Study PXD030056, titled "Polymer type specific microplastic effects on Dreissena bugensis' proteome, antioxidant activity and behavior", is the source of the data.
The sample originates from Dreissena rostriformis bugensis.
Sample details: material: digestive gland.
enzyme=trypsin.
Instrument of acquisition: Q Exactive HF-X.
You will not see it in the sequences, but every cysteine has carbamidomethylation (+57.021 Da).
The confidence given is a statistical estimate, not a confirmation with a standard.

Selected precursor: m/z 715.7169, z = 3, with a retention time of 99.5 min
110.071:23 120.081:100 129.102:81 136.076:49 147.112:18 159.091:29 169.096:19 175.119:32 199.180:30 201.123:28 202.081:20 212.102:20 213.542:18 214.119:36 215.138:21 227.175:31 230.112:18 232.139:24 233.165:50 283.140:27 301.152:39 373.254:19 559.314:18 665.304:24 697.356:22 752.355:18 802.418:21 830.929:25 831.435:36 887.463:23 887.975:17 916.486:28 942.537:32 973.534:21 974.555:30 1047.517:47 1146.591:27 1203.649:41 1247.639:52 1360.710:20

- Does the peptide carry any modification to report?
  Modifications to report: none.

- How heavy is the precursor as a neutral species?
  2144.129 Da, i.e. (m/z − 1.00728) × 3.

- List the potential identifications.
  VNSALGTAAITVMNKDADVVR, probability 99%

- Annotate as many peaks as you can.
  y1 = 175.119; int(GTA-18) = 212.102; b2 = 214.119; int(GTA) = 230.112; b3-18 = 283.140; b3 = 301.152; y3 = 373.254; y5 = 559.314; b8-17 = 697.356; y15^2+ = 802.418; y16^2+ = 830.929; y16^2+ 13C = 831.435; y17^2+ = 887.463; y8 = 916.486; y9 = 1047.517; y10 = 1146.591; y11 = 1247.639; y12 = 1360.710

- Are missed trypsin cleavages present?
  Yes, 1: after K15.

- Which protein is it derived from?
  NADH dehydrogenase [ubiquinone] flavoprotein 1, mitochondrial (DPMN_073525, A0A9D4BZA5, Dreissena polymorpha), residues 317 to 337.

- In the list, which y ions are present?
  y1, y3, y5, y8, y9, y10, y11, y12, y15, y16 and y17.

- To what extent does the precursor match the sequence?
  The calculated m/z comes out at 715.7159, for an error of +1.4 ppm.